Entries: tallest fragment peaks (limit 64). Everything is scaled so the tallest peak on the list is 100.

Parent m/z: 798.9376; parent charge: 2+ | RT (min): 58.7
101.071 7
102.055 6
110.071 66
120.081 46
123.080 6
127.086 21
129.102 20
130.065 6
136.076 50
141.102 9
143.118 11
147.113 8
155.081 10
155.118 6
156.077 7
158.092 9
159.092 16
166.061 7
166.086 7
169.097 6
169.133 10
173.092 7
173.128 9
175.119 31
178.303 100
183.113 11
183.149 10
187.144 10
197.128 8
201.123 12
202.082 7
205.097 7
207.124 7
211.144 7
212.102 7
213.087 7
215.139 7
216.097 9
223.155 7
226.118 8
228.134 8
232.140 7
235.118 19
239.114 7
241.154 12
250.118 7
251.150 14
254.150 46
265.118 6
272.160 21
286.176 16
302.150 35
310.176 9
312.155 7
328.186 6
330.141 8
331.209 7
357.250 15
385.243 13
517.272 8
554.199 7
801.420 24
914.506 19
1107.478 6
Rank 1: [+27.9949]-VLSQNIIGQVGEVGR (40%) or something unlisted (60%)
Precursor neutral mass: 1595.861 Da
Labelled peaks: 101.071 -> imm. Q; 102.055 -> imm. E; 158.092 -> y1-NH3; 175.119 -> y1; 232.140 -> y2; 241.154 -> b2; 310.176 -> b3-H2O; 328.186 -> b3; 331.209 -> y3; 517.272 -> y5; 801.420 -> y8; 914.506 -> y9

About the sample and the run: Sample organism: Scylla paramamosain. Digestion protease: trypsin. Instrument = Orbitrap Fusion Lumos; fragmentation = HCD.